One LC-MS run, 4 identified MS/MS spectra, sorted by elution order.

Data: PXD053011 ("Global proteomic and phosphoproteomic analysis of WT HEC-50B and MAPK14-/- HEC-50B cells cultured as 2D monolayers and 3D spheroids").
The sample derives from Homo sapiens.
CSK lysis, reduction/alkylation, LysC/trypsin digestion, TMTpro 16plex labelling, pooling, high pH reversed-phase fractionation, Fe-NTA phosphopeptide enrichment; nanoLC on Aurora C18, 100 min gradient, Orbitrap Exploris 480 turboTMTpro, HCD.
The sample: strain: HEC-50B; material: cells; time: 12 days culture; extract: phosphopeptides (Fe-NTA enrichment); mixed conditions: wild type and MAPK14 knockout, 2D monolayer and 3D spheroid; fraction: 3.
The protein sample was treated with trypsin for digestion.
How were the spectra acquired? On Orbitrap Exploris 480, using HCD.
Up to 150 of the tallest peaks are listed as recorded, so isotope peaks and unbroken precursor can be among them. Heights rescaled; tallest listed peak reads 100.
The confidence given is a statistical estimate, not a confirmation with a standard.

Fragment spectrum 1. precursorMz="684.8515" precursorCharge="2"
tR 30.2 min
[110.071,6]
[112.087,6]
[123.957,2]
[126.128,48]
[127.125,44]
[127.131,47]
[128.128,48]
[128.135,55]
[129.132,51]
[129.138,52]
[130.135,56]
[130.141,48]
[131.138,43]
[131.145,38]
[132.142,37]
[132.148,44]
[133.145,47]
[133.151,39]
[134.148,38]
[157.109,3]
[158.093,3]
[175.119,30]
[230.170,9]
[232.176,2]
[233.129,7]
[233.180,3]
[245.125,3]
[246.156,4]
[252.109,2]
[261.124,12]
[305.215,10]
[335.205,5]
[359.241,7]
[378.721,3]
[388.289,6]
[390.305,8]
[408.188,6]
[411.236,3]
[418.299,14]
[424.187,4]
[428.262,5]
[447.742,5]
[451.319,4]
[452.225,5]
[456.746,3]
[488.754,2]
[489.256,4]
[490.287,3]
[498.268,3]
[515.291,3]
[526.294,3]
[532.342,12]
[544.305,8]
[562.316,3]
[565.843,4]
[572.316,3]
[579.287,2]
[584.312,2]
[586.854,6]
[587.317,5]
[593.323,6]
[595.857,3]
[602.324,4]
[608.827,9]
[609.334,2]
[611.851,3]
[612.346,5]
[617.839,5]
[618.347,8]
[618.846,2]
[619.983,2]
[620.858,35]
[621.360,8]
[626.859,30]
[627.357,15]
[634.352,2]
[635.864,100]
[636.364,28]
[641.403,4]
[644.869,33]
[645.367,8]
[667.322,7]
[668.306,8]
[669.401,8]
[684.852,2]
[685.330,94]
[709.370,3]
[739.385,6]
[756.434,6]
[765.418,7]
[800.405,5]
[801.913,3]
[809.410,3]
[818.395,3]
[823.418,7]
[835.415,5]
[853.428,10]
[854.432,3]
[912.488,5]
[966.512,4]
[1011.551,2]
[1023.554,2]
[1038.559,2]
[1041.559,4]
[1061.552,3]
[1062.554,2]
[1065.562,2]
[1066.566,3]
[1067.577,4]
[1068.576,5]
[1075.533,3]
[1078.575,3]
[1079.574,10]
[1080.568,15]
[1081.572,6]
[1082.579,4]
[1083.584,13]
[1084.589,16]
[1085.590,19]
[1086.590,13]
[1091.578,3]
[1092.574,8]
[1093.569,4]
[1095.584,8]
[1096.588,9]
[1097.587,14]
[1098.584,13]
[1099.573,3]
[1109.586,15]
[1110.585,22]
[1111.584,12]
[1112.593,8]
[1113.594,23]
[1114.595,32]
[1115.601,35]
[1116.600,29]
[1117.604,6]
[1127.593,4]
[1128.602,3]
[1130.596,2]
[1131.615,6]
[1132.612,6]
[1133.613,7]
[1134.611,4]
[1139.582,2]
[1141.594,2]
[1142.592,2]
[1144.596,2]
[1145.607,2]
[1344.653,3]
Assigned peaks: 110.071 imm(H), 112.087 imm(R-17), 126.128 reporter ion, 127.125 reporter ion, 127.131 reporter ion, 128.128 reporter ion, 128.135 reporter ion, 129.132 reporter ion, 129.138 reporter ion, 130.135 reporter ion, 130.141 reporter ion, 131.138 reporter ion, 131.145 reporter ion, 132.142 reporter ion, 132.148 reporter ion, 133.145 reporter ion, 133.151 reporter ion, 134.148 reporter ion, 157.109 y1-18, 158.093 y1-17, 175.119 y1, 246.156 y2, 305.215 intact tag, 359.241 y3, 378.721 b4(2+), 390.305 a1, 418.299 b1, 428.262 y4-98, 456.746 b6-98(2+), 515.291 y5-98, 532.342 b2, 602.324 y6-98, 635.864 parent-98(2+), 636.364 parent-98(2+) 13C, 641.403 a3, 669.401 b3, 684.852 parent(2+), 739.385 y7-98, 756.434 b4, 853.428 y8-98, 854.432 y8-98 13C, 912.488 b6-98
Candidate: [TMTpro]-INHSSS[Phospho]LAR [0.95]; [TMTpro]-INHSS[Phospho]SLAR [0.05]
The fragments leave the site open.
Modified residues: a TMTpro tag on the N-terminus and phosphorylation on S6 | Molecular formula: C48[13C]7H95N16[15N]2O20P | Calculated mass: 1367.6883 Da | Precursor mass error: +0.1 ppm

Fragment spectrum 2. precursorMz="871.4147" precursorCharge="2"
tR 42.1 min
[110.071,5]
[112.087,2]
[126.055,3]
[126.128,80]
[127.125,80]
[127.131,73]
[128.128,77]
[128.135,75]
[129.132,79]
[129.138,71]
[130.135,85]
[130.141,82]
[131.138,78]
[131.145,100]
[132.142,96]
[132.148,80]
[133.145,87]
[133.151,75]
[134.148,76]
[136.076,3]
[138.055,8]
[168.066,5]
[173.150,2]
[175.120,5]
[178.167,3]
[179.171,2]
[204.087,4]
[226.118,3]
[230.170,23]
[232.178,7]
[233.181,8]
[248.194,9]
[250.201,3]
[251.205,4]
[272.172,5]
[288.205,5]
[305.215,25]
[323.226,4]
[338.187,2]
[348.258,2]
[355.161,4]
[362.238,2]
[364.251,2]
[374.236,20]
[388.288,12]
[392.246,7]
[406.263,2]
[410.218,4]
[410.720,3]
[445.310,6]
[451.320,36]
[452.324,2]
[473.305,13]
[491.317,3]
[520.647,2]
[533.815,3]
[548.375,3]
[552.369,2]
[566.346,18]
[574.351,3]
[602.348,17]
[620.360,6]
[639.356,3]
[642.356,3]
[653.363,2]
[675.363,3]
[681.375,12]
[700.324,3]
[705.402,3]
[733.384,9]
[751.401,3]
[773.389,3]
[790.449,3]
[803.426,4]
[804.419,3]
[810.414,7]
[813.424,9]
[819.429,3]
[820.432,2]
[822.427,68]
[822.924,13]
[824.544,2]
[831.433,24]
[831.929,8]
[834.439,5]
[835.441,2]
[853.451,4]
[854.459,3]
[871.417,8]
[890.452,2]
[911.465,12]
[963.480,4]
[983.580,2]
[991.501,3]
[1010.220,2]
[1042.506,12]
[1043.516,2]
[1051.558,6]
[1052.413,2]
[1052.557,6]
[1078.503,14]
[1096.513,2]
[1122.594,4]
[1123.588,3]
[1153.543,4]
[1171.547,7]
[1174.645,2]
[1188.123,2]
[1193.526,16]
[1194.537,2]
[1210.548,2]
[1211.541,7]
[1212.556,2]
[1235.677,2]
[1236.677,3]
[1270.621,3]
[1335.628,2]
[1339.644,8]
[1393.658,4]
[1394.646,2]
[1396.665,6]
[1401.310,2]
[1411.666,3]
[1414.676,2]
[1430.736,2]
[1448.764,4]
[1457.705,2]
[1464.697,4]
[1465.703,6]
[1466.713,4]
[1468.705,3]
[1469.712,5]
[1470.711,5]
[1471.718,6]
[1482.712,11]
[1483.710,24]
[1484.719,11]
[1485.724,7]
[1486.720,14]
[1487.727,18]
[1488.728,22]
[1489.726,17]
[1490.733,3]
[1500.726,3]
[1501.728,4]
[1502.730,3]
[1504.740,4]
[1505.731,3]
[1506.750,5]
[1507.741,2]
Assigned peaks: 126.128 reporter ion, 127.125 reporter ion, 127.131 reporter ion, 128.128 reporter ion, 128.135 reporter ion, 129.132 reporter ion, 129.138 reporter ion, 130.135 reporter ion, 130.141 reporter ion, 131.138 reporter ion, 131.145 reporter ion, 132.142 reporter ion, 132.148 reporter ion, 133.145 reporter ion, 133.151 reporter ion, 134.148 reporter ion, 305.215 intact tag, 451.320 y1, 452.324 y1 13C, 473.305 b2-98, 566.346 y2, 602.348 b3-98, 681.375 y3, 700.324 b3, 733.384 b4-98, 810.414 y4, 822.427 parent-98(2+), 822.924 parent-98(2+) 13C, 834.439 b5-98, 835.441 b5-98 13C, 871.417 parent(2+), 911.465 y5, 963.480 b6-98, 1042.506 y6, 1043.516 y6 13C, 1078.503 b7-98, 1153.543 y7-18, 1171.547 y7, 1193.526 b8-98, 1194.537 b8-98 13C, 1270.621 y8
Candidate: [TMTpro]-S[Phospho]VEMTEDDK[TMTpro] [0.99]
Modified residues: a TMTpro tag on the N-terminus, phosphorylation on S1 and a TMTpro tag on K9 | Molecular formula: C57[13C]14H119N12[15N]4O29PS | Calculated mass: 1740.8138 Da | Precursor mass error: +0.6 ppm

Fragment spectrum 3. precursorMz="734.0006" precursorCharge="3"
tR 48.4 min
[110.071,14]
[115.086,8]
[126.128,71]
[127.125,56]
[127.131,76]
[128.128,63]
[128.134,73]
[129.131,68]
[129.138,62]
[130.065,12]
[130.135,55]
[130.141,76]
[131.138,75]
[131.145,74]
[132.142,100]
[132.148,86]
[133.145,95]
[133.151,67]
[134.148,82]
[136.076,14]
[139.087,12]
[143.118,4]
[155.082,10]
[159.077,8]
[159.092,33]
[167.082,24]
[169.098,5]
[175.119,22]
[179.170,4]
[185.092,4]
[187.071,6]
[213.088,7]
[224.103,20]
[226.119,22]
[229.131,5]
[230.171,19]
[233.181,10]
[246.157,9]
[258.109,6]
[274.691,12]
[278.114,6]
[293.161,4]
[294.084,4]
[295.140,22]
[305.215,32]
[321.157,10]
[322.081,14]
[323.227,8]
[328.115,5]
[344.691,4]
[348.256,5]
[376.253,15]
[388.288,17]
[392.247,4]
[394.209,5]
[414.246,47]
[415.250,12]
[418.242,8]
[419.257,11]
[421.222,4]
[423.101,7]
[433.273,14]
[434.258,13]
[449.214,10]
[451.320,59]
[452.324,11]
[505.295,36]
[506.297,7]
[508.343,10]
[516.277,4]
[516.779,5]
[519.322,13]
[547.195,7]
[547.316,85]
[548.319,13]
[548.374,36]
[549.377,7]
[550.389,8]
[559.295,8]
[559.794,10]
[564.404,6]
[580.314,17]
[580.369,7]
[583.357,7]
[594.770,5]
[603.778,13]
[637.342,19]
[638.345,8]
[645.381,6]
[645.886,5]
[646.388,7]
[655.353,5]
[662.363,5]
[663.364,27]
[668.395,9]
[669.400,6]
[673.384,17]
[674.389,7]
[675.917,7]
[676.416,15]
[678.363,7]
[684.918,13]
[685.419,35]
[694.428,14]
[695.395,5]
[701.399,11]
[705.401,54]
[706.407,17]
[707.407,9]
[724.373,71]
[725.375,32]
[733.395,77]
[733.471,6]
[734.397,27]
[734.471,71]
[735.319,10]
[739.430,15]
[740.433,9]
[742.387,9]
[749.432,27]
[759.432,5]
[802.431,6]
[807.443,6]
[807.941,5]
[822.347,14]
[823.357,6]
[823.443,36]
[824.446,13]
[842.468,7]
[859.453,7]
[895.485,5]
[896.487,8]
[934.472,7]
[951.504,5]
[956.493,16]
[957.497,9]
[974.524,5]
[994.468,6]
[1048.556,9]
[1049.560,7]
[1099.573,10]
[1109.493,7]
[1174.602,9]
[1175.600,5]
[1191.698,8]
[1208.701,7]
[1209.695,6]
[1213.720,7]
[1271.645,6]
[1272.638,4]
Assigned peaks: 126.128 reporter ion, 127.125 reporter ion, 127.131 reporter ion, 128.128 reporter ion, 128.134 reporter ion, 129.131 reporter ion, 129.138 reporter ion, 130.135 reporter ion, 130.141 reporter ion, 131.138 reporter ion, 131.145 reporter ion, 132.142 reporter ion, 132.148 reporter ion, 133.145 reporter ion, 133.151 reporter ion, 134.148 reporter ion, 159.092 imm(W), 175.119 y1, 229.131 y2-17, 246.157 y2, 305.215 intact tag, 322.081 int PGS[Phospho], 348.256 a1, 376.253 b1, 414.246 y4, 415.250 y4 13C, 433.273 b2, 519.322 a3, 547.195 int PGS[Phospho]PQ, 547.316 b3, 548.319 b3 13C, 637.342 y7-98, 638.345 y7-98 13C, 724.373 y8-98, 725.375 y8-98 13C, 822.347 y8, 823.357 y8 13C, 823.443 y9-98, 824.446 y9-98 13C, 951.504 y10-98, 956.493 b7-98, 957.497 b7-98 13C, 1048.556 y11-98, 1049.560 y11-98 13C
Candidate: [TMTpro]-AGNWPGS[Phospho]PQVSGPS[Phospho]PAAR [0.95]
Modified residues: a TMTpro tag on the N-terminus, phosphorylation on S7 and phosphorylation on S14 | Molecular formula: C83[13C]7H141N25[15N]2O33P2 | Calculated mass: 2198.9836 Da | Precursor mass error: -1.6 ppm

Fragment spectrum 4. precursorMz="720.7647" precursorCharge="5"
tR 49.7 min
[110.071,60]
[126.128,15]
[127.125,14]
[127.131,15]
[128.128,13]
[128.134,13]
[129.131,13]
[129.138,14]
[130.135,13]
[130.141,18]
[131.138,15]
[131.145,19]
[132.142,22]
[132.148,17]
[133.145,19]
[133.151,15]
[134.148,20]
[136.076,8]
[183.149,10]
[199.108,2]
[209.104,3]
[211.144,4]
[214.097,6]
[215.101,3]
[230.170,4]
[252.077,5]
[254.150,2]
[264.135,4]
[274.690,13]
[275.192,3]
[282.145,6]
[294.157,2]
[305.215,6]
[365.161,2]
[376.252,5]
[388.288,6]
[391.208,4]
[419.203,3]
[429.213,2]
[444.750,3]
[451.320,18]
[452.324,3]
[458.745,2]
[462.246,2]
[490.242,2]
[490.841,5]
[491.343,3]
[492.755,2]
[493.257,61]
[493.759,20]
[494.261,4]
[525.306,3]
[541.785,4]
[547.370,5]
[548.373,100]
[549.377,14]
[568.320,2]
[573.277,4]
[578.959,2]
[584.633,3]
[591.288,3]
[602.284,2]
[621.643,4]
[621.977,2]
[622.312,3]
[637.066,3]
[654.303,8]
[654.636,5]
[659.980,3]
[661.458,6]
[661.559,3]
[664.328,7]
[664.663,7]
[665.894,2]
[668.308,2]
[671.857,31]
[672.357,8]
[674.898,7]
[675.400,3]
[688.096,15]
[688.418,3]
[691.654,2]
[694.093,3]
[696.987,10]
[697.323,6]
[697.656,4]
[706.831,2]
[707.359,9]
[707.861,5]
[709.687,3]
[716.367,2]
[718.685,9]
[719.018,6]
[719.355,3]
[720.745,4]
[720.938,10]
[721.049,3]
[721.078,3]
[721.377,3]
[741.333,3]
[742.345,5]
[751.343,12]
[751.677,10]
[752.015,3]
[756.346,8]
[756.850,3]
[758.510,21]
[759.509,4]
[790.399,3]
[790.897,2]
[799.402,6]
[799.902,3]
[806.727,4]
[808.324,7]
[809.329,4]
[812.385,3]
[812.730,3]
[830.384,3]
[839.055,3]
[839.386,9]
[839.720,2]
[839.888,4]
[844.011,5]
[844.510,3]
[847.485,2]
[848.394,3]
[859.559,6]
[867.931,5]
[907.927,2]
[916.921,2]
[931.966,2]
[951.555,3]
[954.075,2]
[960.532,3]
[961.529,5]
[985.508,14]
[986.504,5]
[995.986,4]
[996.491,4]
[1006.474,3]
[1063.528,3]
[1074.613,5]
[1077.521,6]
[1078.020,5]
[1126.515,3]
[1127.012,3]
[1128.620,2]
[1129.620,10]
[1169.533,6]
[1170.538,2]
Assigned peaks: 110.071 imm(H), 126.128 reporter ion, 127.125 reporter ion, 127.131 reporter ion, 128.128 reporter ion, 128.134 reporter ion, 129.131 reporter ion, 129.138 reporter ion, 130.135 reporter ion, 130.141 reporter ion, 131.138 reporter ion, 131.145 reporter ion, 132.142 reporter ion, 132.148 reporter ion, 133.145 reporter ion, 133.151 reporter ion, 134.148 reporter ion, 136.076 imm(Y), 183.149 int PL-28, 199.108 int TP, 209.104 int HA, 211.144 int PL, 264.135 int PPS-18, 274.690 y2(2+), 275.192 y2(2+) 13C, 282.145 int PPS, 305.215 intact tag, 419.203 int PPSH, 429.213 int PPYA, 451.320 y1, 452.324 y1 13C, 458.745 b4(2+), 490.242 int PPSHA, 493.257 b5-98(2+), 493.759 b5-98(2+) 13C, 494.261 b5-98(2+) 13C2, 541.785 b6-98(2+), 548.373 y2, 549.377 y2 13C, 591.288 int PPSHAT, 654.303 b13(3+), 654.636 b13(3+) 13C, 661.458 y3, 665.894 y10-18(2+), 674.898 y10(2+), 675.400 y10(2+) 13C, 696.987 b14(3+), 697.323 b14(3+) 13C, 697.656 b14(3+) 13C2, 707.359 b9-98(2+), 707.861 b9-98(2+) 13C, 741.333 int PSHQQY, 751.343 b15(3+), 751.677 b15(3+) 13C, 752.015 b15(3+) 13C2, 756.346 b9(2+), 756.850 b9(2+) 13C, 758.510 y4, 759.509 y4 13C, 799.402 b11-98(2+), 799.902 b11-98(2+) 13C, 839.386 b11-18(2+), 839.888 b11-18(2+) 13C, 848.394 b11(2+), 859.559 y5, 867.931 b12-98(2+), 916.921 b12(2+), 931.966 b13-98(2+), 985.508 b5-98, 986.504 b5-98 13C, 995.986 b14-98(2+), 996.491 b14-98(2+) 13C, 1077.521 b15-98(2+), 1078.020 b15-98(2+) 13C, 1126.515 b15(2+), 1127.012 b15(2+) 13C
Candidate: [TMTpro]-YREYS[Phospho]PPYAPSHQQYPPSHATPLPK[TMTpro] [0.99]
Modified residues: a TMTpro tag on the N-terminus, phosphorylation on S5 and a TMTpro tag on K25 | Molecular formula: C151[13C]14H242N37[15N]4O47P | Calculated mass: 3598.7895 Da | Precursor mass error: -0.7 ppm